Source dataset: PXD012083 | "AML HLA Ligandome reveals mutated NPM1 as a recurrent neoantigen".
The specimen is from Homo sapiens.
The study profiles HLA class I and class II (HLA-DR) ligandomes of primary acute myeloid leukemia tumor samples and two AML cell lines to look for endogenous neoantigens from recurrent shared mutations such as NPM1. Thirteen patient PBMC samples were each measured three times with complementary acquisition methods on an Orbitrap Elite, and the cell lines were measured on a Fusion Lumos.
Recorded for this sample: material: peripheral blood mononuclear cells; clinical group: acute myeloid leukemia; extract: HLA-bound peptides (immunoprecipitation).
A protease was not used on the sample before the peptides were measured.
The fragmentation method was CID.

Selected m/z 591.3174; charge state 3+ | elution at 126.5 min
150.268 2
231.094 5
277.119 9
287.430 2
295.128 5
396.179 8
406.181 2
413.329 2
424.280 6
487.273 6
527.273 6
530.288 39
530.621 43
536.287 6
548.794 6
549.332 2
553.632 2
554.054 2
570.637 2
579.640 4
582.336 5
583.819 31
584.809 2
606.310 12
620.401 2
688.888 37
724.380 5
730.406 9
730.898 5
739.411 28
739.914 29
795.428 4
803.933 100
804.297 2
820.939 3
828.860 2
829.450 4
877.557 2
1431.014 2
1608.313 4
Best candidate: TGNFKHASPILPITEF
Confidence: 0.90
PTMs: none
Molecular formula: C83H126N20O23
Calculated mass: 1770.9305 Da
Explained intensity: 63%
Backbone bonds with an ion: 5 of 15
Source protein: Lamina-associated polypeptide 2, isoforms beta/gamma (TMPO, P42167)
Protein's organism: Homo sapiens
Measured neutral mass: 1770.930 Da
Fragment ions: 277.119 y2-H2O; 295.128 y2; 396.179 y3; 527.273 b10²⁺; 583.819 b11²⁺; 606.310 y5; 688.888 b13²⁺; 730.406 b14-H2O²⁺; 730.898 b14-NH3²⁺; 739.411 b14²⁺; 739.914 b14²⁺+i; 795.428 b15-NH3²⁺; 803.933 b15²⁺